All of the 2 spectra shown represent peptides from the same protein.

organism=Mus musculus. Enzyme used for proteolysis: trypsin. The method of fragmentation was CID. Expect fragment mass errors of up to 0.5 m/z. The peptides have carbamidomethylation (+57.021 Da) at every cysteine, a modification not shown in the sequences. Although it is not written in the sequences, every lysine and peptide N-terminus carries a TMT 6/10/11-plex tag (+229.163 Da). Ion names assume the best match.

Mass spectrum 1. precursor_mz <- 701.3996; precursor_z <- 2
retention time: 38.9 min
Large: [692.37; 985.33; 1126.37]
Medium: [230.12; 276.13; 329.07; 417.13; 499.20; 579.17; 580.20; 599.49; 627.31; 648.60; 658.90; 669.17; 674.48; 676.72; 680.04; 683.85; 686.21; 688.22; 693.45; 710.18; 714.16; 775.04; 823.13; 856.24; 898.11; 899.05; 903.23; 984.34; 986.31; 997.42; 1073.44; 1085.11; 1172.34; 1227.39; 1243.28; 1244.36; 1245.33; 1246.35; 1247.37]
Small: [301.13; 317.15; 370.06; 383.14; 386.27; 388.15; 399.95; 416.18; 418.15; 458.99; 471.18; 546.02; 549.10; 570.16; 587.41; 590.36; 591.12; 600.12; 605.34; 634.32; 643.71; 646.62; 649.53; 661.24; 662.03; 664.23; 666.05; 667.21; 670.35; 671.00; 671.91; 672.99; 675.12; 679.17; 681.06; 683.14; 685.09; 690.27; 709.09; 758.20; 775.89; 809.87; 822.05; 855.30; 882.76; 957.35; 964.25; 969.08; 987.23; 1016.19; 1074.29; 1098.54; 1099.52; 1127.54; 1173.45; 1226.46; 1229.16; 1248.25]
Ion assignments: 276.13: y2 +TR | 688.22: y6 | 775.04: y7 +S | 903.23: y8 +Q | 1073.44: y10 +GL | 329.07: b1 +V | 386.27: b2 +G | 499.20: b3 +L | 627.31: b4 +Q | 714.16: b5 +S | 997.42: b8 +PSV | 1126.37: b9 +E | 1227.39: b10 +T | 758.20: y7-NH3 | 301.13: a1 | 471.18: a3 | 1098.54: a9 | 692.37: precursor-H2O²⁺ | 775.89: y7 M+1 | 1074.29: y10 M+1 | 1127.54: b9 M+1
Matches: {"VGLQSPSVETR": "firm"}

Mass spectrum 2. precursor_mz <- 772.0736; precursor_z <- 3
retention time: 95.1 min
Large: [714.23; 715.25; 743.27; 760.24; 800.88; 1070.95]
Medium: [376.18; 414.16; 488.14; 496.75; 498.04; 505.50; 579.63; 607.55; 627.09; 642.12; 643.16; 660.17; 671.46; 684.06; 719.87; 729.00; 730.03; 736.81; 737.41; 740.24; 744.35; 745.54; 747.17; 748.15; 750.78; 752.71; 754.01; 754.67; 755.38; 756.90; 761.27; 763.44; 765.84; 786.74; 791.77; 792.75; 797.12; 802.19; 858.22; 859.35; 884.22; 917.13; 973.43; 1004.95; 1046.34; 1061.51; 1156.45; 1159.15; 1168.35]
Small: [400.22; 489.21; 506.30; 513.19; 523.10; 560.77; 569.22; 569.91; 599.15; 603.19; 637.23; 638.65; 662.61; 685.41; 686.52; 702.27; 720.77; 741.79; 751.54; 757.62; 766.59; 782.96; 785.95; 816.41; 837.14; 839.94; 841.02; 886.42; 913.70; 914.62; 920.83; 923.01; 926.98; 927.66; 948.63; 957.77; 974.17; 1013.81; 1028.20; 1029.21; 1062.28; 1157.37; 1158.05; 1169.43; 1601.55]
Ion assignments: 488.14: y4 | 714.23: y6 +PE | 858.22: y8 +GS | 973.43: y9 +D | 579.63: y11²⁺ +GQ | 786.74: y15²⁺ | 400.22: b2 +AV | 513.19: b3 +L | 642.12: b4 +E | 743.27: b5 +T | 1156.45: b9 | 671.46: b11²⁺ +GQ | 800.88: b14²⁺ +DGS | 1013.81: b18²⁺ | 1070.95: b19²⁺ +I | 719.87: b12-H2O²⁺ | 791.77: b14-H2O²⁺ | 1004.95: b18-H2O²⁺ | 1061.51: b19-H2O²⁺ | 729.00: b12²⁺ or y14-H2O²⁺ | 957.77: y18²⁺ or b17²⁺ | 859.35: y8 M+1 | 1157.37: b9 M+1
Matches: {"AVLETPSTQGQDGSPESLIR": "firm"}

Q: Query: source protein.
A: Cullin-9 (Cul9, Q80TT8).